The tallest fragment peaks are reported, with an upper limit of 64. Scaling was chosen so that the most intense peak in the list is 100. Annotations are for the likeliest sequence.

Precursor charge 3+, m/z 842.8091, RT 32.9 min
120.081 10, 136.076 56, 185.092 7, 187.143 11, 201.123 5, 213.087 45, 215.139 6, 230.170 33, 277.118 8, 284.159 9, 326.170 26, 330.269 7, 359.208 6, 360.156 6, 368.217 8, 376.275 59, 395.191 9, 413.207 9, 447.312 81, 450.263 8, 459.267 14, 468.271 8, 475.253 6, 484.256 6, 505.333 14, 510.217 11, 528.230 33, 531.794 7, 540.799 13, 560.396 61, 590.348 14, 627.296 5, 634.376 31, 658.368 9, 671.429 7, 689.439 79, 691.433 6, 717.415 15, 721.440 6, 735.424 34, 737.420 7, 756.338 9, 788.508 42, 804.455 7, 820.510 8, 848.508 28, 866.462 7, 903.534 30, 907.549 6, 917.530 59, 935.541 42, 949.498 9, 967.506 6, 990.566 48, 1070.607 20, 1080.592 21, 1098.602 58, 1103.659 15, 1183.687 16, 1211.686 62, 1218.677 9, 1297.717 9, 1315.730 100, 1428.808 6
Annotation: [(376.275, "y1 +K[+229.1629]"), (447.312, "y2 +A"), (560.396, "y3 +L"), (689.439, "y4 +E"), (788.508, "y5 +V"), (903.534, "y6 +D"), (990.566, "y7 +S"), (1103.659, "y8 +L"), (1218.677, "y9 +D"), (1315.730, "y10 +P"), (658.368, "y10^2"), (1428.808, "y11 +L"), (505.333, "b2 +K[+229.1629]F"), (634.376, "b3 +E"), (735.424, "b4 +T"), (368.217, "b4^2"), (848.508, "b5 +L"), (935.541, "b6 +S"), (468.271, "b6^2"), (1098.602, "b7 +Y"), (1211.686, "b8 +L"), (671.429, "y4-18"), (1297.717, "y10-18"), (717.415, "b4-18"), (359.208, "b4-18^2"), (917.530, "b6-18"), (459.267, "b6-18^2"), (1080.592, "b7-18"), (540.799, "b7-18^2"), (330.269, "a1"), (820.510, "a5"), (907.549, "a6"), (1070.607, "a7"), (1183.687, "a8"), (185.092, "internal PD-28"), (187.143, "internal TL-28"), (201.123, "internal LS"), (213.087, "internal PD"), (215.139, "internal TL"), (277.118, "internal FE"), (326.170, "internal LPD"), (528.230, "internal PDLSD"), (627.296, "internal PDLSDV"), (120.081, "Imm-F"), (136.076, "Imm-Y"), (230.170, "cleaved tag")]
Ranked matches:
- K[+229.1629]FETLSYLPDLSDVELAK[+229.1629]	0.95
Theoretical neutral mass: 2525.4035 Da
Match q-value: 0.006
Measured neutral mass: 2525.405 Da

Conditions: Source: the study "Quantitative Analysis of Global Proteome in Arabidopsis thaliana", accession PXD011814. This sample is of Arabidopsis thaliana origin. Conditions of this sample: material: seedling. The proteins had been digested by trypsin. The fragmentation method was HCD, and the measurements were made on Q Exactive.